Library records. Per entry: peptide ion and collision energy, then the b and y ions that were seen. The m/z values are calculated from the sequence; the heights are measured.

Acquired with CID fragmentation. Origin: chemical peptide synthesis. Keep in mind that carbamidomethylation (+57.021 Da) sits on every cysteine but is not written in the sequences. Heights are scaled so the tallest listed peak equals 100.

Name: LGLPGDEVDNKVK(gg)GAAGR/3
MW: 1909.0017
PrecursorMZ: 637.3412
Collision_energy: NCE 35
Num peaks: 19
284.197 5 b3
431.236 5 y5
450.772 3 y8(2+)
507.794 24 y9(2+)
553.298 3 b6
565.307 8 y10(2+)
569.791 3 b11(2+)
614.841 8 y11(2+)
619.325 13 b12(2+)
673.374 5 y6
679.363 8 y12(2+)
736.876 5 y13(2+)
740.394 5 b13(2+)
765.387 11 y14(2+)
804.423 3 b15(2+)
813.913 100 y15(2+)
870.455 3 y16(2+)
896.436 5 b9
898.966 8 y17(2+)

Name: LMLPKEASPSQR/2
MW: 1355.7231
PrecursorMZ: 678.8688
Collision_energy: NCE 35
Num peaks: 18
245.132 9 b2
358.216 2 b3
451.738 12 y8(2+)
487.262 12 y4
500.265 100 y9(2+)
556.807 43 y10(2+)
574.294 14 y5
583.364 1 b5
622.327 6 y11(2+)
645.331 21 y6
712.406 4 b6
774.374 35 y7
783.443 5 b7
870.475 4 b8
902.469 6 y8
999.522 55 y9
1112.606 4 y10
1182.619 1 b11

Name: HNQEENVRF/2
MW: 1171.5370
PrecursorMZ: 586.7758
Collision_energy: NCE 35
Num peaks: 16
252.109 53 b2
322.187 18 y2
380.168 7 b3
421.256 8 y3
461.225 3 y7(2+)
504.236 72 b8(2+)
509.210 20 b4
518.246 15 y8(2+)
535.299 27 y4
638.253 13 b5
664.341 42 y5
752.296 8 b6
793.384 58 y6
851.364 13 b7
921.442 93 y7
1035.485 100 y8

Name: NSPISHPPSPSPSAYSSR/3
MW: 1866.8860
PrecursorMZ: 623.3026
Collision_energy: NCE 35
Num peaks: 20
202.082 5 b2
384.188 11 y7(2+)
476.230 8 y9(2+)
512.246 3 y4
519.746 1 y10(2+)
551.270 4 b11(2+)
568.273 1 y11(2+)
583.283 3 y5
599.796 1 b12(2+)
616.799 7 y12(2+)
670.315 4 y6
685.328 3 y13(2+)
728.844 4 y14(2+)
767.368 8 y7
785.386 5 y15(2+)
833.913 100 y16(2+)
854.400 1 y8
917.448 1 b9
951.453 3 y9
1101.532 1 b11

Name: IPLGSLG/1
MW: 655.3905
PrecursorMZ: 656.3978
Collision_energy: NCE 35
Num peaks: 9
211.144 12 b2
276.155 3 y3
324.228 20 b3
333.177 2 y4
381.250 19 b4
446.261 6 y5
468.282 68 b5
543.314 94 y6
581.366 100 b6

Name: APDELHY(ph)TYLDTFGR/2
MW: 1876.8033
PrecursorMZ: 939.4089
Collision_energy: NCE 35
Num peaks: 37
284.124 3 b3
379.209 4 y3
413.167 10 b4
436.219 3 y7(2+)
453.673 3 b7(2+)
480.257 68 y4
486.743 6 y8(2+)
504.197 12 b8(2+)
526.251 10 b5
595.283 31 y5
608.258 6 y9(2+)
663.310 30 b6
676.787 18 y10(2+)
699.784 4 b11(2+)
708.367 25 y6
733.329 15 y11(2+)
750.308 6 b12(2+)
797.851 49 y12(2+)
823.842 10 b13(2+)
852.353 11 b14(2+)
855.364 100 y13(2+)
871.431 41 y7
903.890 59 y14(2+)
906.339 79 b7
972.479 66 y8
1007.387 10 b8
1170.450 16 b9
1215.508 65 y9
1283.534 29 b10
1352.567 51 y10
1398.561 39 b11
1465.651 21 y11
1499.609 4 b12
1594.694 4 y12
1646.677 2 b13
1703.699 6 b14
1709.721 1 y13

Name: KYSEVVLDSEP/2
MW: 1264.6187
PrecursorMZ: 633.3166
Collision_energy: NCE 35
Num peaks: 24
245.113 3 y2
292.166 1 b2
304.158 1 b5(2+)
332.145 8 y3
353.692 7 b6(2+)
379.198 2 b3
410.234 1 b7(2+)
447.172 9 y4
467.748 6 b8(2+)
508.240 5 b4
511.264 5 b9(2+)
560.256 21 y5
575.785 34 b10(2+)
607.309 28 b5
659.325 10 y6
706.377 27 b6
758.393 5 y7
819.461 27 b7
887.436 2 y8
934.488 10 b8
974.468 1 y9
1021.520 10 b9
1137.531 1 y10
1150.563 100 b10